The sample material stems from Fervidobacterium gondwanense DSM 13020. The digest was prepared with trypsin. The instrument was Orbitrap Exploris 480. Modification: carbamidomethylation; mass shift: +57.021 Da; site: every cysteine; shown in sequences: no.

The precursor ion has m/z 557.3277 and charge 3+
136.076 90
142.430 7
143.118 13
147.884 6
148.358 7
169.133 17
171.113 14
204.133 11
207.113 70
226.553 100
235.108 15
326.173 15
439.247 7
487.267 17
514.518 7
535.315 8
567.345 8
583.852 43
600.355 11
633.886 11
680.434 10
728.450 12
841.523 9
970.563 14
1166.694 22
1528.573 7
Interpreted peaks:
* 136.076 = immonium Y
* 143.118 = internal GI-CO
* 171.113 = internal GI
* 204.133 = y2
* 207.113 = a2
* 235.108 = b2
* 326.173 = internal PVE
* 487.267 = y4
* 535.315 = y9^2+
* 583.852 = y10^2+
* 600.355 = y5
* 680.434 = internal PVEIKL
* 728.450 = y6
* 841.523 = y7
* 970.563 = y8
* 1166.694 = y10
Suggested sequence: AYGIVPVEIKLPWGK
Reliability: very strong
Modifications: none
Molecular formula: C82H128N18O19
Monoisotopic mass: 1668.9603 Da
Precursor mass error: +0.6 ppm
Intensity explained: 68%
Bond coverage: 9 of 14
Source protein: L-aspartate aminotransferase apoenzyme (SAMN02745226_00814, A0A1M7SE38)
Protein's organism: Fervidobacterium gondwanense
Precursor neutral mass: 1668.961 Da